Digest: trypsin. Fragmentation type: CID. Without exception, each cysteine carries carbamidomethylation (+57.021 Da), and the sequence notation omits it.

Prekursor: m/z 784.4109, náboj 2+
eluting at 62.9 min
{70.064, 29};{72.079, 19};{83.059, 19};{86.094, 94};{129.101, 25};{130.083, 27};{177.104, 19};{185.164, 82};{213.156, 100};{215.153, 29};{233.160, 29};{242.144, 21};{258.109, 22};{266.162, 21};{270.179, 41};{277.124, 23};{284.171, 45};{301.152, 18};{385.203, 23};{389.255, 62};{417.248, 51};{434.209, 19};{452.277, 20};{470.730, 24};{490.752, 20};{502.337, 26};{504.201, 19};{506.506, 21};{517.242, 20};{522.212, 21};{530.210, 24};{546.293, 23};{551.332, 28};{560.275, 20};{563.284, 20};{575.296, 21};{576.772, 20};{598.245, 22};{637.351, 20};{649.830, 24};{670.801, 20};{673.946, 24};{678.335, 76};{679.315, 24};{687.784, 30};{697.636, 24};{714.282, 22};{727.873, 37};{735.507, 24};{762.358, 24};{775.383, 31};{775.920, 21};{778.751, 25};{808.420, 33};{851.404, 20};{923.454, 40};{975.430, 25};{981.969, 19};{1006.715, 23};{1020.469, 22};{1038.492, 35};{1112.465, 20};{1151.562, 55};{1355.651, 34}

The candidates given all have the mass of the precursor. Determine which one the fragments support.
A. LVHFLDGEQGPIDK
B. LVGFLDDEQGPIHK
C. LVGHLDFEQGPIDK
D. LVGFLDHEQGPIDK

The answer is LVGFLDDEQGPIHK, option B.

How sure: 99%
Explained peaks:
284.17 → y2
551.33 → y5
808.42 → y7
923.45 → y8
1038.49 → y9
1151.56 → y10
649.83 → y11^2
1355.65 → y12
678.34 → y12^2
727.87 → y13^2
213.16 → b2
270.18 → b3
417.25 → b4
129.10 → y1-H2O
266.16 → y2-H2O
1020.47 → y9-H2O
185.16 → a2
389.26 → a4
258.11 → EQ internal
70.06 → P immonium
72.08 → V immonium
86.09 → L/I immonium